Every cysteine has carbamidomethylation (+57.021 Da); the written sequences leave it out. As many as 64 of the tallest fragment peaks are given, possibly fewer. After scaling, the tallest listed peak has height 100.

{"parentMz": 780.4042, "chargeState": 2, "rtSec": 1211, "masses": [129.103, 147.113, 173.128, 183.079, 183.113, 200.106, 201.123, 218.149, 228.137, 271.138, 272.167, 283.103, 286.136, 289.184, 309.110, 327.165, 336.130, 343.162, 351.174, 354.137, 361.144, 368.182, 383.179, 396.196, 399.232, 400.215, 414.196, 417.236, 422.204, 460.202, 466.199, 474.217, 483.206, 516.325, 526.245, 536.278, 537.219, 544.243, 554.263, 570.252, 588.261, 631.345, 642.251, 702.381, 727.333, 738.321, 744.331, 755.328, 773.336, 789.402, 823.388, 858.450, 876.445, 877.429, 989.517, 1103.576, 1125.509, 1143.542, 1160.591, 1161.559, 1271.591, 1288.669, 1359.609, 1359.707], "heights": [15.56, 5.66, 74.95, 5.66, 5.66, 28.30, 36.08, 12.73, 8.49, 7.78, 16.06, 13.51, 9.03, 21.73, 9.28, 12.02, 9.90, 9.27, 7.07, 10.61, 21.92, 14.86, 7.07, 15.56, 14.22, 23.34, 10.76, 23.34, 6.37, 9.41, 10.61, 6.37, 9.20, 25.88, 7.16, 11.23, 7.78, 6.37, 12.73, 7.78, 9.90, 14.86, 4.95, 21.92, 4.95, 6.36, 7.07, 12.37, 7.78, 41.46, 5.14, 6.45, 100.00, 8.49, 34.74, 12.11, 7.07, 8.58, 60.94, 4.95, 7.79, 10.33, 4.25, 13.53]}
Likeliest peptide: TVAQGNLSSADVQAAK
Confidence: 99%
Modified residues: none
Chemical formula: C64H110N20O25
Monoisotopic mass: 1558.7951 Da
Precursor mass error: -0.8 ppm
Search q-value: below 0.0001
Residues the ladder does not order: T1-V2, D11-V12
Fragment assignments: y1 147.11, y2 218.15, y3 289.18, y6 631.35, y7 702.38, y8 789.40, y9 876.45, y10 989.52, y11 1103.58, y12 1160.59, y13 1288.67, y14 1359.71, b2 201.12, b4 400.22, b12 1143.54, y1-H2O 129.10, y4-H2O 399.23, b2-H2O 183.11, b6-NH3 554.26, a2 173.13, int. QAA 271.14, int. DVQ 343.16, int. ADVQ 414.20

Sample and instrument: The analysed material came from Oryctolagus cuniculus cuniculus. Conditions of this sample: strain: paternal line R; material: spermatozoa. Peptides were produced with trypsin as the protease. Instrument | TripleTOF 5600.